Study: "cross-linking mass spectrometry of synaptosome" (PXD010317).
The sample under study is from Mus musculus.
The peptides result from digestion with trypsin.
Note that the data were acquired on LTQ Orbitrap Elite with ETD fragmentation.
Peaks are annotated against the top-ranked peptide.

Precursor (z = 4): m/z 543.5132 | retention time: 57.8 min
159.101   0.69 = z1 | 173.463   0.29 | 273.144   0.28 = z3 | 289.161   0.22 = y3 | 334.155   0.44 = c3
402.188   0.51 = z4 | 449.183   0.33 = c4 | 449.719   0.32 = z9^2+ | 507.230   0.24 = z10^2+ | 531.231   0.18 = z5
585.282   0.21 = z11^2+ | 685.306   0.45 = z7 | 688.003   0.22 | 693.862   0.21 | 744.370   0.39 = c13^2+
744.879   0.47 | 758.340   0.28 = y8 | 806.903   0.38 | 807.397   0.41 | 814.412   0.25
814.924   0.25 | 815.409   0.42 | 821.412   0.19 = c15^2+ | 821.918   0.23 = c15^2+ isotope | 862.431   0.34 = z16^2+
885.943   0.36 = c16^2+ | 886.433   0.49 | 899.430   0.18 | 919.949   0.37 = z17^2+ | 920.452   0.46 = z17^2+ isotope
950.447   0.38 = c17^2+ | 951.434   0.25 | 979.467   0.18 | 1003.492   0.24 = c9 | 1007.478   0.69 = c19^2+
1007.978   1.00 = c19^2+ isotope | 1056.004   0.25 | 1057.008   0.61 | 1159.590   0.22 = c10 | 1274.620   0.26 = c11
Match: MANDAILQERDRGGPEEGGR [99%]
Formula: C86H143N31O33S; Precursor mass error: +2.4 ppm; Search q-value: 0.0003; Protein's organism: Mus musculus